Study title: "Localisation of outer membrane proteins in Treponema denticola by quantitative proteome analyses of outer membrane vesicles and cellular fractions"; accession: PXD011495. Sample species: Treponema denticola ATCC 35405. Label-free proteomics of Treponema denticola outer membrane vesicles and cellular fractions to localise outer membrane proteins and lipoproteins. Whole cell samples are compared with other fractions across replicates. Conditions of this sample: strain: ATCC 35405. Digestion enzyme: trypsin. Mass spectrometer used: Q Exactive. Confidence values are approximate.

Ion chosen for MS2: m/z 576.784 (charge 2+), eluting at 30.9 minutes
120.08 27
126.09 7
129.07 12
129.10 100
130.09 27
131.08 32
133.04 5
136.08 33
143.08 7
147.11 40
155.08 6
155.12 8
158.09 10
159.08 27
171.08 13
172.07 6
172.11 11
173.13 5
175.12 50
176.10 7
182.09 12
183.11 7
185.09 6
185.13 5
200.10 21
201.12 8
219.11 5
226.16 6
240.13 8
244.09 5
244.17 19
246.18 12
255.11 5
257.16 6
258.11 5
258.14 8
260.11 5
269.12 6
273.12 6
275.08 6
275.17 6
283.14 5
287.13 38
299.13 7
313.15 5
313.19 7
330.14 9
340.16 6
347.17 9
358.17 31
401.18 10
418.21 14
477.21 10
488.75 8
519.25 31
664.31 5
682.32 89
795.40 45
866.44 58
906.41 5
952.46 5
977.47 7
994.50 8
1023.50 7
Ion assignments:
175.12 y1 +R
347.17 y3 +GD
418.21 y4 +A
519.25 y5 +T
682.32 y6 +Y
795.40 y7 +I
866.44 y8 +A
994.50 y9 +Q
159.08 b2 +SA
287.13 b3 +Q
358.17 b4 +A
158.09 y1-NH3
273.12 y2-NH3
330.14 y3-NH3
401.18 y4-NH3
664.31 y6-H2O
977.47 y9-NH3
488.75 y9-H2O^2
269.12 b3-H2O
340.16 b4-H2O
131.08 a2
129.07 AG internal
172.11 AQ-CO internal
185.13 AI internal
200.10 AQ internal
244.09 AGD internal
313.19 QAI internal
136.08 imm. Y
Interpretation: SAQAIYTAGDR
How sure: 0.99
Modifications: none; Molecular formula: C48H77N15O18; Taxon: Treponema denticola; Neutral mass: 1151.553 Da; Order not fixed by the main ion series: S1-A2, G9-D10